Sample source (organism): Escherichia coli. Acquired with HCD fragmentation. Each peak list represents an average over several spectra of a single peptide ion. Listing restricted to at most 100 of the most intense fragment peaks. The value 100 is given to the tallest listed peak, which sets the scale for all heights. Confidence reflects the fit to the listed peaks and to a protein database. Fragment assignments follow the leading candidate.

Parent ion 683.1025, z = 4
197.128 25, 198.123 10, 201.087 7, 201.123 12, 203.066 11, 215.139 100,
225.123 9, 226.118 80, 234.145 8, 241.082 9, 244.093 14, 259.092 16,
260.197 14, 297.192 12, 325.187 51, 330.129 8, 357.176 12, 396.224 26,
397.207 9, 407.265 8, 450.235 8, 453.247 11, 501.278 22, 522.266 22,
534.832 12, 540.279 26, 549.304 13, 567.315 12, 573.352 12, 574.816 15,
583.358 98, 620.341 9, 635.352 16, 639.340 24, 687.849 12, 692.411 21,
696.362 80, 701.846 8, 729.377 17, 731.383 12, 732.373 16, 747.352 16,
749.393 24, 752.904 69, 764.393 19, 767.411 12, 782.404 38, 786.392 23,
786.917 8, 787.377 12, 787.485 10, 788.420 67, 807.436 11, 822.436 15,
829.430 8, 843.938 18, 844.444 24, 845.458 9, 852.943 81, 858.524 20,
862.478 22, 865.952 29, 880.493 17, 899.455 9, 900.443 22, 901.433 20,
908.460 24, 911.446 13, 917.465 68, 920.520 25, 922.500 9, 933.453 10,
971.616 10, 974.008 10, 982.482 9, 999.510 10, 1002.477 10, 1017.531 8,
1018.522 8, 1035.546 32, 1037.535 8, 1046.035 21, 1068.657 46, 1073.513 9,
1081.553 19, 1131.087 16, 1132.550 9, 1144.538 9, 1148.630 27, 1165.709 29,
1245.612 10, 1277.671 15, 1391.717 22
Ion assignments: 201.087: int. EA, 201.123: int. SL, 215.139: a2, 225.123: b2-H2O, 241.082: int. EE-H2O, 244.093: int. NE, 259.092: int. EE, 260.197: y2, 330.129: int. EEA, 357.176: int. LNE, 397.207: int. PQ(+0.98)VA, 407.265: y3, 574.816: y9(2+), 639.340: b6, 687.849: y11-NH3(2+), 692.411: y5, 696.362: b7, 752.904: y12(2+), 788.420: y13(2+), 807.436: y6, 843.938: y14-H2O(2+), 844.444: y14-H2O(2+) 13C, 852.943: y14(2+), 908.460: y15-H2O(2+), 917.465: y15(2+), 920.520: y7, 974.008: y16(2+), 1017.531: y17(2+), 1018.522: y8-NH3, 1035.546: y8, 1046.035: y18(2+), 1081.553: y19(2+), 1131.087: y20(2+), 1148.630: y9, 1277.671: y10, 1391.717: y11
Sequence: EIPQ(+0.98)VAGSLEEALNELDLDREFLK
Conf.: probable, 85%
Other possibilities: EIPQVAGSLEEALN(+0.98)ELDLDREFLK (unlikely, 15%)
Share of listed intensity explained: 47% | From protein: Glutamine synthetase (glnA, P0A9C5) | Organism: Escherichia coli